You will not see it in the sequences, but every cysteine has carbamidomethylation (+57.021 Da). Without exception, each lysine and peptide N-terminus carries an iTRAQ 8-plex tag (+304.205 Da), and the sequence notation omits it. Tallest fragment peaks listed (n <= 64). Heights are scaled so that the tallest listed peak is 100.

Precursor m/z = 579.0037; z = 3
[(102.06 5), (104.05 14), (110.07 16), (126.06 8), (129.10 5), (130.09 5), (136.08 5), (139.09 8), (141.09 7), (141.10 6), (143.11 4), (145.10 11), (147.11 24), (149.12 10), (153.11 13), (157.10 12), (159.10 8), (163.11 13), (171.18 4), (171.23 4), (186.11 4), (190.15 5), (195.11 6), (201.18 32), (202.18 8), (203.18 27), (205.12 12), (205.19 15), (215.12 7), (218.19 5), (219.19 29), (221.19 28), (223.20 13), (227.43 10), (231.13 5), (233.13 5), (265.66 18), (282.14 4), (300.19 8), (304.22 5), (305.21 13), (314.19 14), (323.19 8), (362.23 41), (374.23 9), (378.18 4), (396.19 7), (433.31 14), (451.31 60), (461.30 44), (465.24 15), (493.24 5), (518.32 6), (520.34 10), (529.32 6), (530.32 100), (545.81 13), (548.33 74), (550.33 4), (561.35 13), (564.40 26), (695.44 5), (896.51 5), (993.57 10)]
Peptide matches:
1) GVSPPPSNMLK - secure, 99%
Modifications: only the fixed ones; Formula: C63[13C]14H131N19[15N]2O21S; Explained intensity: 46%; Bonds covered: 9 of 10; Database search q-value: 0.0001; From protein: Cysteine-rich secretory protein 3 (CRISP3, A0A8C2R335); Location: 64-74; Species: Capra hircus; Neutral mass: 1733.989 Da; Residues the ladder does not order: S7-N8
Peak identities:
mz,ion
451.31,y1
564.40,y2
695.44,y3
896.51,y5
993.57,y6
545.81,y7²⁺
362.23,b1
461.30,b2
548.33,b3
530.32,b3-H2O
433.31,a2
520.34,a3
282.14,internal SPP
104.05,imm M
305.21,intact tag

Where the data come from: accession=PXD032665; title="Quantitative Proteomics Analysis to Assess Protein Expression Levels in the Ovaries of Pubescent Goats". The sample was taken from Capra hircus. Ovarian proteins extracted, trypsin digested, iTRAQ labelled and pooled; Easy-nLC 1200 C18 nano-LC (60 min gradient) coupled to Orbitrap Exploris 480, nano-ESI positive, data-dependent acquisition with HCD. The sample: strain: Anhui white goat; material: ovary; itraq mix: prepubertal and pubertal ovaries. enzyme=trypsin.